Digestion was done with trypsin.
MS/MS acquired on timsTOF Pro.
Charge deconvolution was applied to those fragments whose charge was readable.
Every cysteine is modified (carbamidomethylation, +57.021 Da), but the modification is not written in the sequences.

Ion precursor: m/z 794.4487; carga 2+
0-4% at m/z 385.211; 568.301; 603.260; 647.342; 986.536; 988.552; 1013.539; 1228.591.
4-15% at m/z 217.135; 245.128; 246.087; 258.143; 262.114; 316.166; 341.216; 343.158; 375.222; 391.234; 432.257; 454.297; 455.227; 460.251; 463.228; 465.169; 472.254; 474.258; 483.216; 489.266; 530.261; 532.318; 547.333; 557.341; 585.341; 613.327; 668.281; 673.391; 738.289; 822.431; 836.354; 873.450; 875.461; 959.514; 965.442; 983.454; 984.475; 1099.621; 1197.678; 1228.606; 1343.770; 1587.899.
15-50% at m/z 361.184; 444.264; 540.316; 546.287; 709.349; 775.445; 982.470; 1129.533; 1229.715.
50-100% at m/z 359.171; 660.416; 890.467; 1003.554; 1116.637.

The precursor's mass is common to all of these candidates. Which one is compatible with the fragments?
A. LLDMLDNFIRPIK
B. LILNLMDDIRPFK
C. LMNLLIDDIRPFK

(C)
Counting the matched b and y ions gives 0 for A, 7 for B and 14 for C.

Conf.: secure, 99%
Peak labels:
391.234	y3 +PFK
547.333	y4 +R
660.416	y5 +I
775.445	y6 +D
890.467	y7 +D
1003.554	y8 +I
1116.637	y9 +L
1229.715	y10 +L
1343.770	y11 +N
245.128	b2 +LM
359.171	b3 +N
472.254	b4 +L
585.341	b5 +L
1197.678	b10
873.450	y7-17
986.536	y8-17
1099.621	y9-17
455.227	b4-17
217.135	a2
444.264	a4
246.087	internal MN
341.216	internal NLL
454.297	internal NLLI